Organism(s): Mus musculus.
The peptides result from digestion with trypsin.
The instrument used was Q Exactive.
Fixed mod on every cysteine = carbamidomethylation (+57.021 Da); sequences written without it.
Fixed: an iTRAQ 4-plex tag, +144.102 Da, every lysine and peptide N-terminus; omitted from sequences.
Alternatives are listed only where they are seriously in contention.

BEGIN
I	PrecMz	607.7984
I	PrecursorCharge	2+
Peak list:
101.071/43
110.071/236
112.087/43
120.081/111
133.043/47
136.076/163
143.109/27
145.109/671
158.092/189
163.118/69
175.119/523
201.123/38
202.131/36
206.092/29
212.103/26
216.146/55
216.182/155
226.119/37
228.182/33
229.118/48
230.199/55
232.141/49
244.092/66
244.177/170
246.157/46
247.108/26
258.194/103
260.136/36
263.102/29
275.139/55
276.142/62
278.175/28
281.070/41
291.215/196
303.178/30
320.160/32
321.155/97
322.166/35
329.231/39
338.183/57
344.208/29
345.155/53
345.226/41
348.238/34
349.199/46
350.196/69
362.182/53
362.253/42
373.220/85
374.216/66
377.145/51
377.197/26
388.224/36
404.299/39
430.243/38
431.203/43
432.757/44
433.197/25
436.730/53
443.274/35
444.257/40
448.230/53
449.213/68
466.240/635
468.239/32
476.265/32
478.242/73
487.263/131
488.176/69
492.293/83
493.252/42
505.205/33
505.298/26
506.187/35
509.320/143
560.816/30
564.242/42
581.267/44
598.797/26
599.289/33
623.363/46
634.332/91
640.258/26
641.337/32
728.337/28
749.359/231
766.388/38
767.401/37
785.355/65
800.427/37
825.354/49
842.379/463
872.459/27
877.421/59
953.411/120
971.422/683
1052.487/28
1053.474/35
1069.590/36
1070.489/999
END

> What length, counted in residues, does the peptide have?
Residues: 9.

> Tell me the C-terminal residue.
R (arginine).

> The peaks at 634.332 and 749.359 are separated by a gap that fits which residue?
gap=115.027; residue=aspartate (D); residue mass=115.027

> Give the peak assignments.
y1 +R: 175.119
y2 +Y: 338.183
y3 +Q: 466.240
y4 +D: 581.267
y5 +F: 728.337
y6 +G: 785.355
y7 +G: 842.379
y8 +E: 971.422
b1 +V: 244.177
b2 +E: 373.220
b3 +G: 430.243
b4 +G: 487.263
b5 +F: 634.332
b6 +D: 749.359
b7 +Q: 877.421
y1-NH3: 158.092
y2-NH3: 321.155
y3-H2O: 448.230
y3-NH3: 449.213
y4-NH3: 564.242
y7-NH3: 825.354
y8-H2O: 953.411
a1: 216.182
a2: 345.226
precursor-H2O++: 598.797
precursor-NH3++: 599.289
internal-DQ: 244.092
internal-FD: 263.102
internal-GGFD: 377.145
imm. Q: 101.071
imm. R-NH3: 112.087
imm. F: 120.081
imm. Y: 136.076
cleaved tag: 145.109

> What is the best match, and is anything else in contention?
VEGGFDQYR
Chance of being right: 0.99

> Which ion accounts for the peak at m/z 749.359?
The identity of the m/z 749.359 peak is b6: the first 6 residues (VEGGFD), charge 1+.

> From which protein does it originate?
ATP-binding cassette sub-family F member 3 (Abcf3, Q8K268), residues 688 to 696.

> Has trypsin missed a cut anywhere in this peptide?
Zero missed sites.

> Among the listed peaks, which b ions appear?
b1, b2, b3, b4, b5, b6 and b7.